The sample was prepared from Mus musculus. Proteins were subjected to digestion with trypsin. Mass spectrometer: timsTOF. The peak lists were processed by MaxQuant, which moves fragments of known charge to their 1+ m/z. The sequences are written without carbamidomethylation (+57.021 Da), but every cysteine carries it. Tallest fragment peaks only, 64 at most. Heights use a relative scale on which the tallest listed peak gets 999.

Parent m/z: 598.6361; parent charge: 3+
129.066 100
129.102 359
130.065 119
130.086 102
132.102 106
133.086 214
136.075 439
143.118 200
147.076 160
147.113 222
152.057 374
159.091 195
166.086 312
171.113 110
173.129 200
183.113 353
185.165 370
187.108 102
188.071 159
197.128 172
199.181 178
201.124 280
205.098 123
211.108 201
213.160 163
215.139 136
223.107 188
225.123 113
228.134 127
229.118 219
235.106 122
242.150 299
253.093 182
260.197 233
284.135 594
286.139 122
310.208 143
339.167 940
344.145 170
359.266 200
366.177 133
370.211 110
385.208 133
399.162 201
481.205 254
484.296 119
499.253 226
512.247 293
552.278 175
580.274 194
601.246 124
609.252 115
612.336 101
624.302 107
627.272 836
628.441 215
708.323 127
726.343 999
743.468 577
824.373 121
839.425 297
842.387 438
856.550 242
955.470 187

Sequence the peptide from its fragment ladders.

The precursor's neutral mass is 1792.886 Da, given m/z 598.6361 and charge 3+.

y fragments, read from the C-terminus, starting with one water and one proton (19.018):
y1 147.076: +128.058 = Q
y2 284.135: +137.059 = H
y3 399.162: +115.027 = D
y4 512.247: +113.085 = L/I
y5 627.272: +115.025 = D
y6 726.343: +99.071 = V
y7 839.425: +113.082 = L/I
Subtracting the last y ion from MH+: 954.47 = residues left unassigned

Series: b; read from: N-terminus; start: a proton (1.007):
b2 242.150: +241.143 = a gap, perhaps L/I + Q
b3 370.211: +128.061 = Q
b4 499.253: +129.042 = E
b5 612.336: +113.083 = L/I
b7 842.387: +230.051 = possibly D + D
b8 955.470: +113.083 = L/I

These singly charged ions give only part of the sequence: [gap 241.143]QEL[gap 230.051]LLVDLDHQ. Each L may be isoleucine.

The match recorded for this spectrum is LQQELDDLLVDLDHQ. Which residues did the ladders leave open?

241.143 Da is LQ, whose residues add up to 241.143.
230.051 Da is DD, whose residues add up to 230.054.
The peptide's calculated mass is 1792.884 Da.

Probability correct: 0.99
Annotated peaks: 129.07 y1-H2O+, 147.08 y1+, 225.12 b2-NH3+, 242.15 b2+, 284.14 y2+, 344.15 int(LDD), 366.18 int(LDH), 370.21 b3+, 399.16 y3+, 481.21 int(DLDH), 499.25 b4+, 512.25 y4+, 612.34 b5+, 627.27 y5+, 708.32 y6-H2O+, 726.34 y6+, 824.37 b7-H2O+, 839.43 y7+, 842.39 b7+, 955.47 b8+